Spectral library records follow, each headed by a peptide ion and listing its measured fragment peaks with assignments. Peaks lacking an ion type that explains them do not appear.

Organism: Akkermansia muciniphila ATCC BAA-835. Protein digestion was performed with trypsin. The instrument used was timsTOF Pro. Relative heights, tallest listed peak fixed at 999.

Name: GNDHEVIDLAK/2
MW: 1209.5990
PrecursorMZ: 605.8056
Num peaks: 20
218.152 22 y2
396.161 29 a4
424.157 36 b4
446.262 20 y4
462.760 50 y8²⁺
520.276 22 y9²⁺
553.199 73 b5
559.345 24 y5
577.292 14 y10²⁺
596.803 27 precursor-H2O²⁺
634.245 11 b6-H2O
652.266 68 b6
658.409 34 y6
765.361 16 b7
787.452 43 y7
862.365 15 b8-H2O
880.373 75 b8
924.513 48 y8
993.463 49 b9
1210.603 999 precursor
Confidence: 0.99

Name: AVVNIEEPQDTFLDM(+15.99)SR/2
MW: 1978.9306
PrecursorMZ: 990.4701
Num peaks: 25
270.183 25 b3
327.204 27 int VNI
384.224 141 b4
409.183 52 y3
456.244 61 int VNIE
460.217 14 y4-CH4SO
469.312 67 a5
480.280 24 b5-NH3
497.307 268 b5
524.213 99 y4
598.351 34 a6
626.350 205 b6
637.297 79 y5
727.393 34 a7
738.363 54 b7-NH3
755.393 356 b7
784.360 100 y6
885.413 48 y7
980.501 28 b9
981.965 106 precursor-NH3²⁺
1000.432 39 y8
1225.554 112 y10
1710.763 127 y14
1809.830 108 y15
1979.932 999 precursor
Confidence: 0.99

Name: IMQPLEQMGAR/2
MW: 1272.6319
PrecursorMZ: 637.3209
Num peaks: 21
217.133 21 a2
245.133 46 b2
246.153 47 y2
260.107 47 int MQ
303.175 79 y3
373.189 216 b3
402.706 15 y7²⁺
434.213 37 y4
468.244 22 int QPLE
562.275 105 y5
628.318 16 precursor-H2O²⁺
673.301 17 y6-H2O
691.317 115 y6
712.376 14 b6
804.396 119 y7
884.422 22 y8-NH3
901.453 999 y8
1011.503 309 y9-H2O
1012.483 18 y9-NH3
1029.510 299 y9
1160.562 51 y10
Confidence: 0.99

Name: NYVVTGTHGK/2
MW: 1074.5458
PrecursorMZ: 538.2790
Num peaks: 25
250.119 356 a2
261.086 17 b2-NH3
263.139 13 int YV
278.112 156 b2
341.195 92 y3
349.188 15 a3
360.154 52 b3-NH3
362.205 24 int YVV
377.181 330 b3
397.181 49 int TGTH
399.727 30 y8²⁺
442.238 22 y4
459.220 15 b4-NH3
476.247 65 b4
499.258 207 y5
529.269 21 precursor-H2O²⁺
577.300 33 b5
582.297 28 y6-H2O
600.306 639 y6
681.366 41 y7-H2O
699.376 999 y7
780.432 61 y8-H2O
798.441 832 y8
961.509 24 y9
1075.547 402 precursor
Confidence: 0.99